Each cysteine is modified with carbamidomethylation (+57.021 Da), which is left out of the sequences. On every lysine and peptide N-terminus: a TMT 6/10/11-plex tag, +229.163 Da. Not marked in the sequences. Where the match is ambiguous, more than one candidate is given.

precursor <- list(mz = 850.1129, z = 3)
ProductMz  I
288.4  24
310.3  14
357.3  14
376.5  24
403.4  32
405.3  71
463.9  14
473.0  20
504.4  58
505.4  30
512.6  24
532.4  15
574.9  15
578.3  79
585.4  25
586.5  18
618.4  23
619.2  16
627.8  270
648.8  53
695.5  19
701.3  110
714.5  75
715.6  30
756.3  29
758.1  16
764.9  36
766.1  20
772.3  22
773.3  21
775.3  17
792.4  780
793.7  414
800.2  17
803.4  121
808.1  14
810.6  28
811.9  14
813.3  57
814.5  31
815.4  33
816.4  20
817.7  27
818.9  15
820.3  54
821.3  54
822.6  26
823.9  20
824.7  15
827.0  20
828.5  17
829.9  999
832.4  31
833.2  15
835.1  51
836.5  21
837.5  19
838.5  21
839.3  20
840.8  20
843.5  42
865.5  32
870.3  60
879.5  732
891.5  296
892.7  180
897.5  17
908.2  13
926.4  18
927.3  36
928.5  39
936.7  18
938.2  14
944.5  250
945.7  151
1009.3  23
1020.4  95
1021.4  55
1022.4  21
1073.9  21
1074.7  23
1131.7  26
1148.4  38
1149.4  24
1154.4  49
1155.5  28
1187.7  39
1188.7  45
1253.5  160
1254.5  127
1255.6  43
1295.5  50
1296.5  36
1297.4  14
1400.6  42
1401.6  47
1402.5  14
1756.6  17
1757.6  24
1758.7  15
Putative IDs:
1. VWEQATPLVFQEVPYEDIR | 99%
Calculated mass: 2547.3212 Da | Mass error: -1.7 ppm | Matched intensity: 51% | Bond coverage: 10 of 18 | Protein match: Matrix metalloproteinase-15 (MMP15, P51511) | Location: 170-188
Marked peaks: {"403.4": "y3", "618.4": "b9-H2O++", "627.8": "b9++", "701.3": "b10++", "764.9": "b11++", "772.3": "b4", "792.4": "y6", "803.4": "y13++", "829.9": "b12++", "843.5": "b5", "891.5": "y7", "944.5": "b6", "1020.4": "y8", "1021.4": "y8 isotope", "1148.4": "y9", "1149.4": "y9 isotope", "1187.7": "b18++", "1253.5": "b9", "1254.5": "b9 isotope", "1295.5": "y10", "1296.5": "y10 isotope", "1400.6": "b10"}

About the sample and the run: Sample from Homo sapiens. Recorded for this sample: extract: streptavidin enrichment of proximity-biotinylated plasma membrane proteins. Digestion was done with trypsin. The measurements used Orbitrap Fusion Lumos as the mass spectrometer and CID for fragmentation. Fragment m/z values are accurate only to about 0.5.